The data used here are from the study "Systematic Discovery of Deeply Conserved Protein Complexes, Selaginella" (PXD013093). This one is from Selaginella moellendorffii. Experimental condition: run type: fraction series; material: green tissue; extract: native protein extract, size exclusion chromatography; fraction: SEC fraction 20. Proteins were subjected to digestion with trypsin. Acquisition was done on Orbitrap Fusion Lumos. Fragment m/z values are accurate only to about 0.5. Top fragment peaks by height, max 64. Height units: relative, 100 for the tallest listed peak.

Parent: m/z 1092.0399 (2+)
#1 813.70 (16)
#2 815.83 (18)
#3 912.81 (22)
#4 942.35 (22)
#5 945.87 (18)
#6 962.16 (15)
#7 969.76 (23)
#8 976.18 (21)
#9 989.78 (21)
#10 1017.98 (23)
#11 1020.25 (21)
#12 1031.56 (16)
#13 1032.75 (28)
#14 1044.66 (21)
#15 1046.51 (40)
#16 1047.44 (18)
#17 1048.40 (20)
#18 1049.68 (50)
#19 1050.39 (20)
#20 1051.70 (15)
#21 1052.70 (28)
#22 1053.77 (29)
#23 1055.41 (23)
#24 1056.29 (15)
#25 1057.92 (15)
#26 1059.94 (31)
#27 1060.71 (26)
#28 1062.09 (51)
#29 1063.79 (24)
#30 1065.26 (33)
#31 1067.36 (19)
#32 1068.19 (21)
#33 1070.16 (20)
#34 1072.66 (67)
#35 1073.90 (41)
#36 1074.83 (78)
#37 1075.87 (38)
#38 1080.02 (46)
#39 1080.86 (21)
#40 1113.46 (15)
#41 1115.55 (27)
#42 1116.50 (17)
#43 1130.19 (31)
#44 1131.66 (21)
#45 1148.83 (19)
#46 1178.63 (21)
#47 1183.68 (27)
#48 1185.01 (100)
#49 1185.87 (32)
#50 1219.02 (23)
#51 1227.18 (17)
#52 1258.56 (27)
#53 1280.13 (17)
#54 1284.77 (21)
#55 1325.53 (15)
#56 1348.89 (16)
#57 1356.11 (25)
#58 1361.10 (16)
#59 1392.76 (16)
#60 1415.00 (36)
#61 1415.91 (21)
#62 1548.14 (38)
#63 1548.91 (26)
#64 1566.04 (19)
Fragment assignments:
ion	m/z
y10+	1131.66
y20++	1063.79
b11+	1052.70
y10-H2O+	1113.46
Proposed peptide: GEVAVVTIGPEHGFGDVDTQR
Certainty: 45%